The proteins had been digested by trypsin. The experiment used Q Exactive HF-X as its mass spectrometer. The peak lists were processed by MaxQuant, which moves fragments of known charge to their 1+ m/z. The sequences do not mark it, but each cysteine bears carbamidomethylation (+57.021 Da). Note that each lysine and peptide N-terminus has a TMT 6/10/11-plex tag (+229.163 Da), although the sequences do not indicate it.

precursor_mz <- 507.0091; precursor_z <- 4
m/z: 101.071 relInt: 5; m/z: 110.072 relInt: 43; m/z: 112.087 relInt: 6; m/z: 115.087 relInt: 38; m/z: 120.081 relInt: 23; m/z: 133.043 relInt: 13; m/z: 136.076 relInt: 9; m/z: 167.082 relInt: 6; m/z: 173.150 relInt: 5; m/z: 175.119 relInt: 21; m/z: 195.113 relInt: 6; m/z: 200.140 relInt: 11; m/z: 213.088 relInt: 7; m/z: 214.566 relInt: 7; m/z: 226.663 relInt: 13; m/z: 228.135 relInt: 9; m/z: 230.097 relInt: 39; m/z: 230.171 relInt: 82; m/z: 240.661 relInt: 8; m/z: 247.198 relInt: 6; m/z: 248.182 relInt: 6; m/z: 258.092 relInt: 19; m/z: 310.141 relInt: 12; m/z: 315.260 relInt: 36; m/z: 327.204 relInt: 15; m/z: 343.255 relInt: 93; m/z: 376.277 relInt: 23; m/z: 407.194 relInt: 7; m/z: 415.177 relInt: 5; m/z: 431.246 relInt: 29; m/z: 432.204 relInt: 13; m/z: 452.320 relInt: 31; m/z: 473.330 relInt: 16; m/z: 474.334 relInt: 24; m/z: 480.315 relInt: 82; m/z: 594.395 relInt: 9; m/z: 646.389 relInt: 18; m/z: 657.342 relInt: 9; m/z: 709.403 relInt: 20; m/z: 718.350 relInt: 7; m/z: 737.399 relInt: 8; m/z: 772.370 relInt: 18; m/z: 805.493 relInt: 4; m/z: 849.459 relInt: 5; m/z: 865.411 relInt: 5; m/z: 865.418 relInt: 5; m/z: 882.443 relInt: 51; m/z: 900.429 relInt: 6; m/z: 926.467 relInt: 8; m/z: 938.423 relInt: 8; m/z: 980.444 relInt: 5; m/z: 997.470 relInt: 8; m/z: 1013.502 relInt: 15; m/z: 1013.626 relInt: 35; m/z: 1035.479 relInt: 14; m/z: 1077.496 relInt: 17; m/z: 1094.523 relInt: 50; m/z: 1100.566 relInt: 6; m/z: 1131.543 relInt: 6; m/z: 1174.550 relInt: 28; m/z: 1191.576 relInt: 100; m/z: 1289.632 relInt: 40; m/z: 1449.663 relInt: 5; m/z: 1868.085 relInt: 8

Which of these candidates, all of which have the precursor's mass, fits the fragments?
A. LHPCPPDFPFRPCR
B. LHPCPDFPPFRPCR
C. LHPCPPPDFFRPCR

Answer: C

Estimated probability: 0.99
What each peak is: Imm-H at 110.072; Imm-R-NH3 at 112.087; Imm-F at 120.081; Imm-C(cam) at 133.043; y1+ at 175.119; int. PP at 195.113; int. PD at 213.088; int. PC-CO at 230.097; intact tag at 230.171; b2++ at 240.661; int. PC at 258.092; int. PPD at 310.141; a1+ at 315.260; b1+ at 343.255; int. PPPD at 407.194; y3-NH3+ at 415.177; y3+ at 432.204; a2+ at 452.320; b2+ at 480.315; a4+ at 709.403; y5-NH3+ at 718.350; b4+ at 737.399; y6-NH3+ at 865.411; y6+ at 882.443; y7-NH3+ at 980.444; y7+ at 997.470; y8-NH3+ at 1077.496; y8+ at 1094.523; y9-NH3+ at 1174.550; y9+ at 1191.576